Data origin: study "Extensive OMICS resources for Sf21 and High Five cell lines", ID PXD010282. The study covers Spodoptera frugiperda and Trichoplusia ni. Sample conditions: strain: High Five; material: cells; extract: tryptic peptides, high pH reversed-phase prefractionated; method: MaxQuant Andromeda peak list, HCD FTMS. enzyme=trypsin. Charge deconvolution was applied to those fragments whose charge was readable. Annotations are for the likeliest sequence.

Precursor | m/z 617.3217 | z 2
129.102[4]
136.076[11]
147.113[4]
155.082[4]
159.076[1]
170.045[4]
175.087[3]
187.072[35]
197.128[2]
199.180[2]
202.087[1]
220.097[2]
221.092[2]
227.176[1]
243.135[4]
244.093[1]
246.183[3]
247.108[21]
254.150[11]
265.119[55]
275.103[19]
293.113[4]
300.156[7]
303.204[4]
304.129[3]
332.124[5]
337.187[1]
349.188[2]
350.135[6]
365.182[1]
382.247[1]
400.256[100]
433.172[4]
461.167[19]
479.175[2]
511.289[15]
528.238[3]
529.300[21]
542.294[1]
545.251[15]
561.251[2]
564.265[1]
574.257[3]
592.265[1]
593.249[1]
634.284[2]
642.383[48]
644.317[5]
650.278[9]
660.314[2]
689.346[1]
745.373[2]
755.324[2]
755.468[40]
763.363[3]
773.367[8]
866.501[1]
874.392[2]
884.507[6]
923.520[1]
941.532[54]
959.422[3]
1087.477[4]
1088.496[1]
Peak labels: 147.113 -> y1 +K | 246.183 -> y2 +V | 303.204 -> y3 +G | 400.256 -> y4 +P | 529.300 -> y5 +E | 642.383 -> y6 +L | 755.468 -> y7 +I | 884.507 -> y8 +E | 941.532 -> y9 +G | 293.113 -> b2 +EY | 350.135 -> b3 +G | 479.175 -> b4 +E | 592.265 -> b5 +I | 129.102 -> y1-H2O | 382.247 -> y4-H2O | 511.289 -> y5-H2O | 866.501 -> y8-H2O | 923.520 -> y9-H2O | 275.103 -> b2-H2O | 332.124 -> b3-H2O | 461.167 -> b4-H2O | 574.257 -> b5-H2O | 265.119 -> a2 | 564.265 -> a5 | 155.082 -> internal PG | 159.076 -> internal GE-CO | 187.072 -> internal GE | 199.180 -> internal IL-CO | 221.092 -> internal YG | 227.176 -> internal IL | 243.135 -> internal EI | 254.150 -> internal PGV | 300.156 -> internal GEI | 136.076 -> immonium Y
Matches:
  EYGEILEPGVK (0.99)
Precursor mass error: -0.0 ppm
Cleavages seen: 9 of 10
Order taken from the database: E1-Y2